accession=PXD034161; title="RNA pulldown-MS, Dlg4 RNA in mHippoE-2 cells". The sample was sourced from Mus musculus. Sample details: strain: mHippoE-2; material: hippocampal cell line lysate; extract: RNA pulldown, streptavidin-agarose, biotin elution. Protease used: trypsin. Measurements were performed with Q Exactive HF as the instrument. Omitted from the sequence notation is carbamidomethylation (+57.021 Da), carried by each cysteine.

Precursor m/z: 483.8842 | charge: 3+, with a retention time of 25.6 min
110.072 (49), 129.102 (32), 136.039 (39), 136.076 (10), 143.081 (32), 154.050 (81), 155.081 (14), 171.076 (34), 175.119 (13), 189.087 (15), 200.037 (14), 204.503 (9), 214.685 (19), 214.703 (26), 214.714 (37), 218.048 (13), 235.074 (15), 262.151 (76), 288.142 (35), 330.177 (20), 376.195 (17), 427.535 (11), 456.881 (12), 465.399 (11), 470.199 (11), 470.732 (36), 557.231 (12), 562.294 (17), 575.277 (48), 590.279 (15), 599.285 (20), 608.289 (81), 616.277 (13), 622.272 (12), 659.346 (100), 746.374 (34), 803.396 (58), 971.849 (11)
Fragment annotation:
110.072	imm(H)
171.076	b2-CH4SO
175.119	y1
189.087	internal-ST
235.074	b2
262.151	y2
330.177	y6++
376.195	y3
470.732	y9++
562.294	y5
599.285	y12-H2O++
608.289	y12++
659.346	y6
746.374	y7
803.396	y8
Proposed sequence: SM(+15.99)SSTHGSPSVNSR (confidence 0.99)
Modified residues: oxidation on M2
Formula: C55H92N20O24S
Precursor error: -0.4 ppm
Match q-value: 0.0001